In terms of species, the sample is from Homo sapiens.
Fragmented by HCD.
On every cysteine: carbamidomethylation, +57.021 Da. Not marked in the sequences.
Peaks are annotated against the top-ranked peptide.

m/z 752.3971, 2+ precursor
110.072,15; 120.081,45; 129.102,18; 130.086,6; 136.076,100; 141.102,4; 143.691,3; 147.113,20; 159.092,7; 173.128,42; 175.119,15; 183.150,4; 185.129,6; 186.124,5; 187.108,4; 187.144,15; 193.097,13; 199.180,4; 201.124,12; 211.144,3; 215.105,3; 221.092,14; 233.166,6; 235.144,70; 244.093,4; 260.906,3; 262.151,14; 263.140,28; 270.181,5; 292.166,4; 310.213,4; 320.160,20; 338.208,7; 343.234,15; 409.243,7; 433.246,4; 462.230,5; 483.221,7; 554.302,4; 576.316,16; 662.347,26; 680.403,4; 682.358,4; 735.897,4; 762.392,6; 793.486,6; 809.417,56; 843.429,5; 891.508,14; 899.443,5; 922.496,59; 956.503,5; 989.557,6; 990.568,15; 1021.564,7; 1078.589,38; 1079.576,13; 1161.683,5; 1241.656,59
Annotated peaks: {"175.119": "y1", "262.151": "y2", "462.230": "y4", "662.347": "y6", "809.417": "y7", "922.496": "y8", "1021.564": "y9", "1078.589": "y10", "1241.656": "y11", "263.140": "b2", "483.221": "b4", "235.144": "a2", "173.128": "internal SL-CO", "185.129": "internal LA", "193.097": "internal YG-CO", "201.124": "internal SL", "221.092": "internal YG", "270.181": "internal GVL", "320.160": "internal VYG", "433.246": "internal YGVL", "120.081": "Imm-F", "136.076": "Imm-Y"}
Top candidate: YVYGVLFSLAESR
Confidence in the match: 99%
Modified residues: none
Formula: C71H106N16O20
Calculated monoisotopic mass: 1502.7769 Da
Precursor error: +1.8 ppm
Bond coverage: 9 of 12
Observed mass: 1502.780 Da